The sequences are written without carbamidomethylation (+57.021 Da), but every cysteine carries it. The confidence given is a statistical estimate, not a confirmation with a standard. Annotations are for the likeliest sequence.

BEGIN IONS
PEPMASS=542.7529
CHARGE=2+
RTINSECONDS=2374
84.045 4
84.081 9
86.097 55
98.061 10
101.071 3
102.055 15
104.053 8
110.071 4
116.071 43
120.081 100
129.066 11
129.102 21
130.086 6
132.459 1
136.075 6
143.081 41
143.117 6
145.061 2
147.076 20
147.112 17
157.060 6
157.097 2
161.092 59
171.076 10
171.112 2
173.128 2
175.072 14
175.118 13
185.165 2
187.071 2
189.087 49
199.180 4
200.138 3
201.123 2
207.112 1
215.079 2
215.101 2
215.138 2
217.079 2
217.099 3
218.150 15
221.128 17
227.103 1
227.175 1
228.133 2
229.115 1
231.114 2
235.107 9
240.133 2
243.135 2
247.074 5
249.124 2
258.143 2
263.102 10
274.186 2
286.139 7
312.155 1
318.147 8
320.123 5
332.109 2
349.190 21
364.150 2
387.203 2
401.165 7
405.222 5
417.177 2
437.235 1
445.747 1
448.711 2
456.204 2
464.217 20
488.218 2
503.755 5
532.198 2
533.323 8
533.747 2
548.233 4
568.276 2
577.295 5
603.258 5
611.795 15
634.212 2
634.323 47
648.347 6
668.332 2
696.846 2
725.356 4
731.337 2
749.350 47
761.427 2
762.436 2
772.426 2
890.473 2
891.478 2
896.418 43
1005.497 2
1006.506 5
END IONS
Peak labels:
120.081	Imm-F
161.092	a2
86.097	Imm-L/I
189.087	b2
749.350	y7
634.323	y6
896.418	y8
349.190	y3
129.102	y1-H2O
464.217	y4
221.128	int. TF-CO
147.112	y1
218.150	y2
263.102	int. FD
171.076	b2-H2O
235.107	int. FD-CO
84.081	Imm-K-NH3
318.147	b3-H2O
104.053	Imm-M
401.165	int. DGID
286.139	int. DGI
130.086	y1-NH3
143.117	int. GI-CO
320.123	int. FDG
577.295	y5
247.074	int. DM
200.138	y2-H2O
731.337	y7-H2O
249.124	int. TF
364.150	int. TFD
231.114	int. TF-H2O
533.747	precursor-H2O++
201.123	y2-NH3
171.112	int. GI
448.711	y8++
417.177	int. GIDM
Leading candidate: STFDGIDMAK
Confidence: firm, 99%
Mods: none
Calculated monoisotopic mass: 1083.4907 Da
Precursor error: +0.5 ppm
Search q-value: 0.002
Protein match: Dihydrolipoyl dehydrogenase (lpdA, Q0RFF4)
Position in protein: 77-86
Protein's organism: Frankia alni
Neutral mass: 1083.491 Da
Order not fixed by the main ion series: S1-T2

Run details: Source organism: Frankia alni. Experimental condition: strain: ACN14a. Digested with trypsin. Measurements were performed with Q Exactive HF as the instrument.